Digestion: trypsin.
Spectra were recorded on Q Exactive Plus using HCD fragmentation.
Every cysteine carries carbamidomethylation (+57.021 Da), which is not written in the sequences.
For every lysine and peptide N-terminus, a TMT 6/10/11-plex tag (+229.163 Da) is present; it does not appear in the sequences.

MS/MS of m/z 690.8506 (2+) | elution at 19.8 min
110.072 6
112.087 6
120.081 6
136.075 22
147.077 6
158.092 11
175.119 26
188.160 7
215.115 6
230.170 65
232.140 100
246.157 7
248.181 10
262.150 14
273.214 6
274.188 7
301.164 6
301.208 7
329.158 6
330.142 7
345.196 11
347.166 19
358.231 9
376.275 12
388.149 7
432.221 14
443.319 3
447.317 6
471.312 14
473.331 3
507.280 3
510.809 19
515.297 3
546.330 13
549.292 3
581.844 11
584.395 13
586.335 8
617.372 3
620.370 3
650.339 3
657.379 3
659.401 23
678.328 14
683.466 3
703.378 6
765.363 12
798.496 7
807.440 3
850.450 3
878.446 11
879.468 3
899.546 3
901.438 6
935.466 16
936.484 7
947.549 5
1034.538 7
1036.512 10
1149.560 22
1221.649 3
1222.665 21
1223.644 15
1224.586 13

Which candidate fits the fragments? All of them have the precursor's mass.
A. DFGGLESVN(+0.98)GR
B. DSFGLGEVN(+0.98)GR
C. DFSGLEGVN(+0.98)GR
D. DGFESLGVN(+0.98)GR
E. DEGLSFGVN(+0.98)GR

Candidate D, DGFESLGVN(+0.98)GR. Ion types: b and y; matched: 9 for A, 9 for B, 9 for C, 13 for D and 11 for E.

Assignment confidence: 99%
Labelled peaks:
ion	m/z
y1	175.119
y2	232.140
y3	347.166
y7	703.378
y10	1036.512
b1	345.196
b3	549.292
b4	678.328
b5	765.363
b6	878.446
b7	935.466
b8	1034.538
b9	1149.560
y1-NH3	158.092
y2-NH3	215.115
y3-H2O	329.158
y3-NH3	330.142
a4	650.339
a6	850.450
Imm-R-NH3	112.087
Imm-F	120.081
cleaved tag	230.170